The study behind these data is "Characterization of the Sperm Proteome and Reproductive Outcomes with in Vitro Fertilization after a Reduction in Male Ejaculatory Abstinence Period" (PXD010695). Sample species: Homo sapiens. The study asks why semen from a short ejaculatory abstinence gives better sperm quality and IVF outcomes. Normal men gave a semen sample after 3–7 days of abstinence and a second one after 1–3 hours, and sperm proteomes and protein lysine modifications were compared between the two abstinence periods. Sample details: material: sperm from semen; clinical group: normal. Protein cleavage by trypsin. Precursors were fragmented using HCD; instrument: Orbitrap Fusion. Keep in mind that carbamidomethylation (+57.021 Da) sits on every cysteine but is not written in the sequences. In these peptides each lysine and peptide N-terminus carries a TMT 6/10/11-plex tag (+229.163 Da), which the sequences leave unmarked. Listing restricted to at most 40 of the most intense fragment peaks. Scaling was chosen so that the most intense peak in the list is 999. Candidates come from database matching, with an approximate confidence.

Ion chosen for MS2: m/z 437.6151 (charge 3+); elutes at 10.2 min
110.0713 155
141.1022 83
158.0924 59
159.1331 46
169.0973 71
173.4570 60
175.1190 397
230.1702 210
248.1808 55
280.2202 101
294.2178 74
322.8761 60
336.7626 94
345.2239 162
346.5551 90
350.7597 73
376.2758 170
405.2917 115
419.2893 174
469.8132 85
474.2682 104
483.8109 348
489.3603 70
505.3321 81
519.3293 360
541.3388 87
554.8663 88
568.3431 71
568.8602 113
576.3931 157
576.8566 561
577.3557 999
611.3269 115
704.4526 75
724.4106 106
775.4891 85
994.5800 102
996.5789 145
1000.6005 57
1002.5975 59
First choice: KLHEAVR [99%]
Modified residues: only the fixed ones
Molecular formula: C53[13C]8H105N15[15N]2O14
Calculated monoisotopic mass: 1309.8236 Da
Error: -0.1 ppm
Explained intensity: 40%
Backbone bonds with an ion: 6 of 6
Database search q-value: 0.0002
Species: Homo sapiens
Measured neutral mass: 1309.823 Da
Order not fixed by the main ion series: none
Peak assignments:
175.1190  y1
519.3293  b5^2
483.8109  b4^2
230.1702  tag ion
419.2893  b3^2
345.2239  y3
110.0713  immonium H
611.3269  y5
568.8602  b6^2
724.4106  y6
474.2682  y4
294.2178  b1^2
350.7597  b2^2
158.0924  y1-17